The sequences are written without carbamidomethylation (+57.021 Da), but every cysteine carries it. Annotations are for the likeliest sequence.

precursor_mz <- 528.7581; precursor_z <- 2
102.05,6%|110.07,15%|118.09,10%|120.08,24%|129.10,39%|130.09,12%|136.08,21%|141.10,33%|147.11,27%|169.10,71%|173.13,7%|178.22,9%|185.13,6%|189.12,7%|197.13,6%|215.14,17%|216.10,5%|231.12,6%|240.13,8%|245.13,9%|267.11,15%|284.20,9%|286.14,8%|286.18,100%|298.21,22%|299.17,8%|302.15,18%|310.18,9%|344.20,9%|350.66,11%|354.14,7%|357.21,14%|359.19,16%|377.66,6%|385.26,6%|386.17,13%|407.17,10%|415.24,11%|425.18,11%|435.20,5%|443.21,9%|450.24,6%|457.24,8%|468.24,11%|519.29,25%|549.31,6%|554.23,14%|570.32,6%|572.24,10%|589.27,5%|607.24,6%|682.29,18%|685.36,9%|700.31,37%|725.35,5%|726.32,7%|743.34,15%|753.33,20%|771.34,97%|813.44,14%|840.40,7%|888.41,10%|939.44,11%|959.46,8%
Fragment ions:
- a1, 102.05
- H immonium, 110.07
- y1, 118.09
- F immonium, 120.08
- internal-AP-CO, 141.10
- internal-AP, 169.10
- y2, 189.12
- internal-APA, 240.13
- b2, 267.11
- y3, 286.18
- b6(2+), 350.66
- b3, 354.14
- y4, 357.21
- b7-NH3(2+), 377.66
- b7(2+), 386.17
- b4-H2O, 407.17
- b4, 425.18
- y5-NH3, 468.24
- b5-H2O, 554.23
- b5, 572.24
- b6-H2O, 682.29
- b6, 700.31
- a7, 743.34
- b7-H2O, 753.33
- b7, 771.34
Best candidate: EHSAFQAPAV (confidence 99%)
PTMs: none
Chemical formula: C47H69N13O15
Explained intensity: 58%
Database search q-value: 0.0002
Protein: Translocating chain-associated membrane protein 1 (TRAM1, Q15629)
Position in protein: 325-334
Specificity: one end was not made by the enzyme
Stretches of unproven order: E1-H2

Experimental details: The sample is from Homo sapiens. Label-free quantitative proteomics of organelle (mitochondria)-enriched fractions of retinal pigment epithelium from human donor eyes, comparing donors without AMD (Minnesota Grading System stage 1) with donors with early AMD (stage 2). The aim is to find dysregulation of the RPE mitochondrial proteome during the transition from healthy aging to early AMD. Sample details: material: retinal pigment epithelium, organelle-enriched fraction; clinical group: early AMD (Minnesota Grading System stage 2). Cleaved with trypsin. Measurements were performed with Orbitrap Fusion Lumos as the instrument.